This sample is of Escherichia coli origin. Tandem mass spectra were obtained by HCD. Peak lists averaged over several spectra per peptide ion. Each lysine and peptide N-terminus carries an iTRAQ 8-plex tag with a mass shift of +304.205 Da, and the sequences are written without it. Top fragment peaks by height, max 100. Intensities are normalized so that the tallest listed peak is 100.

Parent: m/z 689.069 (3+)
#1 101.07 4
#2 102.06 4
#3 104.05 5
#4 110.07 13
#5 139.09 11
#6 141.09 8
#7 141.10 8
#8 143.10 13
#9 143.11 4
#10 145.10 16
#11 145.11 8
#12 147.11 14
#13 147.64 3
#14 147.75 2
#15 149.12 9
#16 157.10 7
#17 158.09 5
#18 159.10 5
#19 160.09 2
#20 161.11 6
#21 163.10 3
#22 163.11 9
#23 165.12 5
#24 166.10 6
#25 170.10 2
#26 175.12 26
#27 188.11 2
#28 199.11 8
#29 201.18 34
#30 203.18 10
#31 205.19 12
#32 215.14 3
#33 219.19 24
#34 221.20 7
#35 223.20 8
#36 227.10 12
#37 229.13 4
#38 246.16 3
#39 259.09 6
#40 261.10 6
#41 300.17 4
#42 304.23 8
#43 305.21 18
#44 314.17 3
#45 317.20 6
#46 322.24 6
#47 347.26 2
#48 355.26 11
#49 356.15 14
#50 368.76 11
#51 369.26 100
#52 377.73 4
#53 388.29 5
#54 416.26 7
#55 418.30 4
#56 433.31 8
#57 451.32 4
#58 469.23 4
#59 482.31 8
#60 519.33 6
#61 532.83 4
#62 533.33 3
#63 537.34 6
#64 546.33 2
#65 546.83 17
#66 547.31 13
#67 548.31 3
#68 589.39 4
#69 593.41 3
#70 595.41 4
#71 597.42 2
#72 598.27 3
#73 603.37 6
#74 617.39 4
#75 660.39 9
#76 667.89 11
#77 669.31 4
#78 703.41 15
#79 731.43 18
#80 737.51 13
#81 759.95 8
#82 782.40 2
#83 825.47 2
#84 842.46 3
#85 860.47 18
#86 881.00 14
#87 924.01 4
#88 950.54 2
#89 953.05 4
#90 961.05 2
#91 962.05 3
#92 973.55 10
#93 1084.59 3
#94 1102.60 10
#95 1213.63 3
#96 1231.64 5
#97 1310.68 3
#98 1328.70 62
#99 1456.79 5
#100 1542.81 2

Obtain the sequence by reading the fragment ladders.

The 3+ precursor at m/z 689.069 corresponds to a neutral mass of 2064.185 Da.

y ions, from the C-terminus, starting at water plus a proton (19.018):
y1 175.12: +156.10 = R
y2 246.16: +71.04 = A
y3 317.20: +71.04 = A
y4 416.26: +99.06 = V
y5 547.31: +131.05 = M
y6 660.39: +113.08 = L/I
y7 731.43: +71.04 = A
y8 860.47: +129.04 = E
y9 973.55: +113.08 = L/I
y10 1102.60: +129.05 = E
y11 1231.64: +129.04 = E
y12 1328.70: +97.06 = P
What is left from the last y ion to MH+: 736.49 = K(+304.21) with the terminal +304.21

The peptide in the match is KPEEIEALMVAAR, at 2064.186 Da by calculation. The ladders do not distinguish L from I.

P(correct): 0.99
Identified fragments:
369.26 → b1^2
1328.70 → y12
175.12 → y1
731.43 → y7
860.47 → y8
305.21 → cleaved tag
546.83 → b4^2
703.41 → b7^2
356.15 → PEE internal
737.51 → b1
547.31 → y5
227.10 → PE internal
667.89 → b6^2
1102.60 → y10
973.55 → y9
660.39 → y6
759.95 → b8^2
199.11 → PE-28 internal
482.31 → b3^2
416.26 → y4
259.09 → EE internal
603.37 → b5^2
317.20 → y3
1231.64 → y11
159.10 → y3^2
158.09 → y1-17
104.05 → imm M
102.06 → imm E
229.13 → y2-17
300.17 → y3-17
669.31 → PEEIEA internal
469.23 → PEEI internal
548.31 → y5 13C
1213.63 → y11-18
1084.59 → y10-18
246.16 → y2
314.17 → IEA internal
598.27 → PEEIE internal
842.46 → y8-18
1310.68 → y12-18
825.47 → b9^2